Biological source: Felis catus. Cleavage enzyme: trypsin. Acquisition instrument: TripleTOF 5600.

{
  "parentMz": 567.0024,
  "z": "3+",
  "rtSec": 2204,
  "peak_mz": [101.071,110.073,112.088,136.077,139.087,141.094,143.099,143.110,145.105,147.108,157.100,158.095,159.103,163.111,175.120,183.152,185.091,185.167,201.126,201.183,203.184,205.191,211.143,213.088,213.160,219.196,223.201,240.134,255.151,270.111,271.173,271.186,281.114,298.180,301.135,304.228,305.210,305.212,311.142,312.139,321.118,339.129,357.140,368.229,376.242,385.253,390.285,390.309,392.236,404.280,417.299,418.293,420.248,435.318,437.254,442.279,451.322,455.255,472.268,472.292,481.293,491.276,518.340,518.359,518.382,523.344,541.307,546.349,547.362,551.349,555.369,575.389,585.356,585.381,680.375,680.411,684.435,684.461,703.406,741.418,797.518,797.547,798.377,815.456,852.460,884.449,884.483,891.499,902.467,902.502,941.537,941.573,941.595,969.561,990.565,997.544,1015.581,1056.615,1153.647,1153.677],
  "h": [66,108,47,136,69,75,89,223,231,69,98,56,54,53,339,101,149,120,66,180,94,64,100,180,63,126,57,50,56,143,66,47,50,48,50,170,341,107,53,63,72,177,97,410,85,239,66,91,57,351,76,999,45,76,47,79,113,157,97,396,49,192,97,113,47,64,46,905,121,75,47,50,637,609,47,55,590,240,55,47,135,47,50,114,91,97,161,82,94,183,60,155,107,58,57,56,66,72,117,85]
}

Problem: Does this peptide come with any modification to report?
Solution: Yes, as follows: an iTRAQ 8-plex tag on the N-terminus.

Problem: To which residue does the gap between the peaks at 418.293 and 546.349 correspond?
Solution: The gap comes to 128.056. The residue that fits is glutamine (Q), residue mass 128.059.

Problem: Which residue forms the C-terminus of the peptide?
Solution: R (arginine).

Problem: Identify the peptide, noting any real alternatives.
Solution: (itraq8)-LQPDGSLVISPLR (confident)

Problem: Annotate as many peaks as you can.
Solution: 101.07 imm. Q, 112.09 imm. R-NH3, 158.10 y1-NH3, 175.12 y1, 185.09 int. SP, 211.14 int. PL, 213.09 int. PD, 213.16 int. LV, 271.17 y2-NH3, 305.21 cleaved tag, 357.14 int. PDGS, 368.23 y3-NH3, 385.25 y3, 390.31 a1, 418.29 b1, 455.26 y4-NH3, 472.29 y4, 518.36 a2, 546.35 b2, 585.38 y5, 684.44 y6, 741.42 b4-NH3, 797.52 y7, 815.46 b5, 884.48 b6-H2O, 902.50 b6, 941.57 y9, 997.54 b7-H2O, 1015.58 b7, 1056.62 y10, 1153.65 y11